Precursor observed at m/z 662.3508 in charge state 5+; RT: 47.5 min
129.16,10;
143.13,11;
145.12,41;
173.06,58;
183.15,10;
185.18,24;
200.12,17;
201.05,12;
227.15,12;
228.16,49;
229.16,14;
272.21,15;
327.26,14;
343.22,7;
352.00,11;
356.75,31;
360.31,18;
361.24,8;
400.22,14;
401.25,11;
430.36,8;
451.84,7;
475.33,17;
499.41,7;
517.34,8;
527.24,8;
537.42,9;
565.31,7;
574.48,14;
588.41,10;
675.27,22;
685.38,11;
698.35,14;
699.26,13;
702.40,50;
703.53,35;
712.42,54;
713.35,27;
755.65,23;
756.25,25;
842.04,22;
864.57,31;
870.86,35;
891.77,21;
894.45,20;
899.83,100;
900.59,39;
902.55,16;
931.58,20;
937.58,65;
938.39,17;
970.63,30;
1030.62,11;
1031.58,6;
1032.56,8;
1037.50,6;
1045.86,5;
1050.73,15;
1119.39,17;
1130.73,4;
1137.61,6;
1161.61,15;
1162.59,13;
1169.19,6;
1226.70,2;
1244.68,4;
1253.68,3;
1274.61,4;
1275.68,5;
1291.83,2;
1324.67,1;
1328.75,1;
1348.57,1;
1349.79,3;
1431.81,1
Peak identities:
y3 +GRK	360.31
y4 +D	475.33
y5 +I	588.41
y6 +N	702.40
y6++	352.00
y8 +TV	902.55
y8++	451.84
y9 +Q	1030.62
y10++ +V	565.31
y11 +D	1244.68
y19++	1050.73
y20++ +H	1119.39
y24+++	870.86
y25+++ +S	899.83
y26+++ +L	937.58
b2 +TA	173.06
b3 +V	272.21
b4 +Q	400.22
b5 +V	499.41
b20++	1032.56
y1-H2O	129.16
y3-NH3	343.22
y6-NH3	685.38
y11-H2O	1226.70
b22-H2O++	1130.73
a2	145.12
y9 13C	1031.58
Peptide: TAVQVLSSGEVHDIVSQKGQDVQTVNIDGRK
Match probability: 99%
Runners-up: nothing close
Modifications: none; Mass error: +0.2 ppm; Explained intensity: 43%; Backbone bonds with an ion: 16 of 30; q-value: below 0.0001; Observed mass: 3306.718 Da; Order not fixed by the main ion series: T1-A2, S8-V11, D13-Q20, T24-V25, G29-K31

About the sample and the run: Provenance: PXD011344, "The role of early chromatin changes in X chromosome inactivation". Origin (species): Mus musculus. The sample: strain: TX1072 female embryonic stem cell line or derived clone; material: embryonic stem cell nuclear extract; extract: anti-FLAG immunoprecipitation, on-bead digest. Enzyme used for proteolysis: trypsin. Mass spectrometer: Orbitrap Fusion. Fragmentation method: HCD. Low-resolution MS/MS; allow 0.5 m/z on fragment masses.